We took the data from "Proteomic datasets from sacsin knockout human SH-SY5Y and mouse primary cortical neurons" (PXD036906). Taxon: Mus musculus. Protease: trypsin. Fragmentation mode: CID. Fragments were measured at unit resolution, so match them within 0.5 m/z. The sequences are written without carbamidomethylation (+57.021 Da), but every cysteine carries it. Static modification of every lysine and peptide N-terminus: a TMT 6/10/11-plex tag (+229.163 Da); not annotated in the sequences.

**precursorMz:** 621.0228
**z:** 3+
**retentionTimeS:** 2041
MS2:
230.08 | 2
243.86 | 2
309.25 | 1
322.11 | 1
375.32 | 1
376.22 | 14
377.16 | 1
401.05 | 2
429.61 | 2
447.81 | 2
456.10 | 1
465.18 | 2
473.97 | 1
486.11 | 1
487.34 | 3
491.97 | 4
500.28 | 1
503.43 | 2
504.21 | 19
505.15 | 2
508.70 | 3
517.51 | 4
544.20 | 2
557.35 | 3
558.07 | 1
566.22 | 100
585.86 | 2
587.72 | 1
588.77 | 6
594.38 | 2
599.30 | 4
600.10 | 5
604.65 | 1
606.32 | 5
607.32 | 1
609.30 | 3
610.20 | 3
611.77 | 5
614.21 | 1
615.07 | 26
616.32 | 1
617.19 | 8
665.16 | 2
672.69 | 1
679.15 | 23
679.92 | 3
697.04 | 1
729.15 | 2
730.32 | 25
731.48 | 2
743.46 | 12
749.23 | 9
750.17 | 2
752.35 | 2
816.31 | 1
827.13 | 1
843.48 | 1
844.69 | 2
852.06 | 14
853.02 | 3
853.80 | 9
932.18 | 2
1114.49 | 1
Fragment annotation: y1 +K = 376.22, y2 +Q = 504.21, y3 +L = 617.19, y4 +I = 730.32, b5 2+ = 429.61, b7 2+ +AS = 508.70, b8 2+ +D = 566.22, b10 2+ +IL = 679.15, y3-H2O = 599.30, b8-H2O 2+ = 557.35, b11 2+ or y11-H2O 2+ = 743.46, precursor-H2O 3+ = 615.07, y1 isotope = 377.16, y2 isotope = 505.15, y4 isotope = 731.48
Call: QRENTASDILQK
Assignment confidence: 99%
Alternative assignments: none
Molecular formula: C73[13C]8H139N21[15N]2O26; Calculated monoisotopic mass: 1860.0471 Da; Precursor error: -0.3 ppm; Intensity explained: 66%; Source protein: DnaJ homolog subfamily C member 11 (Dnajc11, Q5U458); Residues: 423-434; Precursor neutral mass: 1860.047 Da